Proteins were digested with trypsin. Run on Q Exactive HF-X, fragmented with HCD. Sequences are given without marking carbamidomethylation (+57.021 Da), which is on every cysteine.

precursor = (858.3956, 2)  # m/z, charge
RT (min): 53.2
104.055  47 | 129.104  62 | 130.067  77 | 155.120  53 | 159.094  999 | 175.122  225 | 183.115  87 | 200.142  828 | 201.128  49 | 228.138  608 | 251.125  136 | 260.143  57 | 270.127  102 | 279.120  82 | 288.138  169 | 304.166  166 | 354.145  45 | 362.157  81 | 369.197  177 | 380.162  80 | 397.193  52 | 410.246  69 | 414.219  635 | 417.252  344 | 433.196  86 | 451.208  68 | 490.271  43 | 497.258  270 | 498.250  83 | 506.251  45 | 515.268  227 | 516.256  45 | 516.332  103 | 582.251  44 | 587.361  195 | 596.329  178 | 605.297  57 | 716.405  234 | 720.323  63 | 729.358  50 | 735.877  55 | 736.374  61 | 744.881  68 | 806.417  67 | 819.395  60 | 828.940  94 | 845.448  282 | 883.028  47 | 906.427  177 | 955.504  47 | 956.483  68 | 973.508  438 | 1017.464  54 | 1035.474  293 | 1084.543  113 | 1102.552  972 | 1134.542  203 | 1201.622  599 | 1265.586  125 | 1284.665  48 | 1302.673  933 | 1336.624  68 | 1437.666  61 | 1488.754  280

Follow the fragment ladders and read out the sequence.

For precursor m/z 858.3956 and charge 2+: neutral mass 1714.777 Da.

Take water plus a proton (19.018) as the start and read the y series from the C-terminus:
y1 175.122: +156.104 = R
y? 490.271: +315.149 = residues left unassigned
y? 605.297: +115.026 = D
y? 720.323: +115.026 = D
y? 819.395: +99.072 = V
y? 906.427: +87.032 = S
y? 1035.474: +129.047 = E
y? 1134.542: +99.068 = V
y? 1265.586: +131.044 = M
y? 1336.624: +71.038 = A
y? 1437.666: +101.042 = T
Delta (MH+ - last y): 278.12 = tentatively F + M, order unknown

Reading from the N-terminal end, the b series starts at a proton (1.007):
b2 279.120: +278.113 = tentatively F + M, order unknown
b4 451.208: +172.088 = tentatively A + T, order unknown
b5 582.251: +131.043 = M

Together the steps give <gap 278.113>TAMVESVDD<gap 315.149>R, with each open stretch written as its mass.

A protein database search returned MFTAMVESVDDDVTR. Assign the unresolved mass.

278.113 Da is MF, whose residues add up to 278.109.
315.149 Da is DVT, whose residues add up to 315.143.
The peptide's calculated mass is 1714.754 Da.

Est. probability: 99%
Ions assigned: M immonium at 104.055 | y1 at 175.122 | a2 at 251.125 | b2 at 279.120 | b3-H2O at 362.157 | b4-H2O at 433.196 | b4 at 451.208 | y4 at 490.271 | b5 at 582.251 | y5 at 605.297 | y6 at 720.323 | y7 at 819.395 | y8 at 906.427 | y9-H2O at 1017.464 | y9 at 1035.474 | y10 at 1134.542 | y11 at 1265.586 | y12 at 1336.624 | y13 at 1437.666
Probable second peptide in the scan: NLWTVEQEEAVIER (2+, m/z 858.45): b2 at 228.138 | y2 at 304.166 | b3 at 414.219 | y3 at 417.252 | b4 at 515.268 | y5 at 587.361 | y6 at 716.405 | y7 at 845.448 | y8 at 973.508 | y9 at 1102.552 | y10 at 1201.622 | y11 at 1302.673 | y12 at 1488.754